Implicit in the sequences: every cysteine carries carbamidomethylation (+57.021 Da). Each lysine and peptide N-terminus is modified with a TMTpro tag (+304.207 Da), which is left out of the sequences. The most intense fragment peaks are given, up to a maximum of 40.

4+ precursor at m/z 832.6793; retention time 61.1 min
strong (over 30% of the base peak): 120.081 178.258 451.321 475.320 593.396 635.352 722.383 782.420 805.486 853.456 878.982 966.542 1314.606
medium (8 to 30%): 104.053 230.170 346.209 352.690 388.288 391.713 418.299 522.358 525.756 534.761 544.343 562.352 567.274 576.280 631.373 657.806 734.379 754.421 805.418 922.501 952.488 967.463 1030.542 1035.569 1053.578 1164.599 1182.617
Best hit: GISCMNTTVSESPFKCDPDAAK
Estimated confidence: near certain, 99%
Close rivals: none in contention
Mods: only the fixed ones | Molecular formula: C123[13C]21H234N30[15N]6O46S3 | Precursor mass error: +3.4 ppm | Intensity explained: 38% | Precursor neutral mass: 3326.688 Da | Stretches of unproven order: G1-I2, M5-N6, T7-V9, S10-E11, P13-D19
Peak labels: 722.383 b4, 120.081 immonium F, 451.321 y1, 475.320 b2, 878.982 y10++, 593.396 y3, 562.352 b3, 544.343 b3-H2O, 522.358 y2, 967.463 b6, 952.488 PFKCD internal, 805.418 KCDP internal, 922.501 y11++, 104.053 immonium M, 1030.542 y13++

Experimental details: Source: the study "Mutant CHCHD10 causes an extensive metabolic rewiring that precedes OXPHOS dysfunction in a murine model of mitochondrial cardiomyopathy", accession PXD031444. The sample was prepared from Mus musculus. Recorded for this sample: material: heart. The peptides come from proteins digested with trypsin. Instrument: Orbitrap Fusion Lumos; fragmentation: HCD.